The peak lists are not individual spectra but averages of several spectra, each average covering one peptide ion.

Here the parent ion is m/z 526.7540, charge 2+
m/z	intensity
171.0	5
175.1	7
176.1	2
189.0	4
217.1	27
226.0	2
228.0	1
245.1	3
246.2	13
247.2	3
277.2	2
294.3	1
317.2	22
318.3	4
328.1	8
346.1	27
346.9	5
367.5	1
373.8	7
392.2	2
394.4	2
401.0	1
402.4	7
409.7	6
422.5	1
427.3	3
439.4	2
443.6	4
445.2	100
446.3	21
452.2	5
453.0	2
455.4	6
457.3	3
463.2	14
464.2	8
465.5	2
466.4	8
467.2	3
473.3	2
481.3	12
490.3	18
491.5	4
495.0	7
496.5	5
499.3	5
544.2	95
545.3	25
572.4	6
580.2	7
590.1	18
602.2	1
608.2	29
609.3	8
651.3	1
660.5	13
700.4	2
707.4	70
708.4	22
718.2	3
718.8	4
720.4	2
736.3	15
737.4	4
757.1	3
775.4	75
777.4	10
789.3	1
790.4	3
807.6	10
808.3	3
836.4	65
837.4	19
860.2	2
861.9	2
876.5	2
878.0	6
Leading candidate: TDEYVQAAR
Probability: 99%
Other contenders: none close
Modified residues: none | Matched intensity: 65% | Bond coverage: 7 of 8 | Protein: DNA adenine methylase (dam, P0AEE8) | Position in protein: 70-78 | Taxon: Escherichia coli | Order taken from the database: T1-D2
Assigned peaks: 175.1 is y1; 189.0 is a2; 217.1 is b2; 246.2 is y2; 317.2 is y3; 328.1 is b3-H2O; 346.1 is b3; 445.2 is y4; 446.3 is y4 13C; 544.2 is y5; 545.3 is y5 13C; 580.2 is a5; 608.2 is b5; 609.3 is b5 13C; 707.4 is y6; 708.4 is y6 13C; 718.2 is b6-H2O; 736.3 is b6; 737.4 is b6 13C; 789.3 is b7-H2O; 790.4 is b7-NH3; 836.4 is y7; 837.4 is y7 13C

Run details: The sample comes from Escherichia coli. Fragmentation technique: CID. Fragment masses are of low resolution, good to about 0.5 m/z.